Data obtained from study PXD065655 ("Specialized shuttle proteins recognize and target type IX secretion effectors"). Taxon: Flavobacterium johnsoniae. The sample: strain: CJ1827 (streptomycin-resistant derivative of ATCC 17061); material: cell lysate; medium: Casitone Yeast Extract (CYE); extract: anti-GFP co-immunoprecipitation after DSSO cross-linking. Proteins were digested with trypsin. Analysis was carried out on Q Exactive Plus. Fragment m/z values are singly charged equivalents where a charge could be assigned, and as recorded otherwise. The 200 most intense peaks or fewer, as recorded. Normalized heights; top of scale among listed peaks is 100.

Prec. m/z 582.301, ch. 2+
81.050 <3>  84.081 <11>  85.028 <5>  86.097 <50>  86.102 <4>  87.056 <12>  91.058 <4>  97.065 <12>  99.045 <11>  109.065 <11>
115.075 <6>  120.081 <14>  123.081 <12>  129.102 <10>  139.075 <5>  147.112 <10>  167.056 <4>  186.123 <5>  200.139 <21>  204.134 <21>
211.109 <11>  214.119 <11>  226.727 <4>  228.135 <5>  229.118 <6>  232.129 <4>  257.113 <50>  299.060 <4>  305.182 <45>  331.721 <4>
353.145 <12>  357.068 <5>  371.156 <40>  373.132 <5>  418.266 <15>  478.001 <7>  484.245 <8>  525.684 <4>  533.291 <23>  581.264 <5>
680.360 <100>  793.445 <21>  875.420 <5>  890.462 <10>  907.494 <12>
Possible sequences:
1) [Formyl]-EVNIFDITGK, fairly high
Bonds covered: 8 of 9; Precursor neutral mass: 1162.587 Da
Fragment ions:
imm(K-NH3): 84.08
imm(L/I): 86.10
imm(N): 87.06
imm(F): 120.08
y1-H2O: 129.10
y1: 147.11
y2-H2O: 186.12
internal-NI-CO: 200.14
y2: 204.13
internal-VN: 214.12
internal-NI: 228.14
a2: 229.12
b2: 257.11
y3: 305.18
b3-H2O: 353.15
b3: 371.16
y4: 418.27
b4: 484.25
y5: 533.29
y6: 680.36
y7: 793.45
y8-NH3: 890.46
y8: 907.49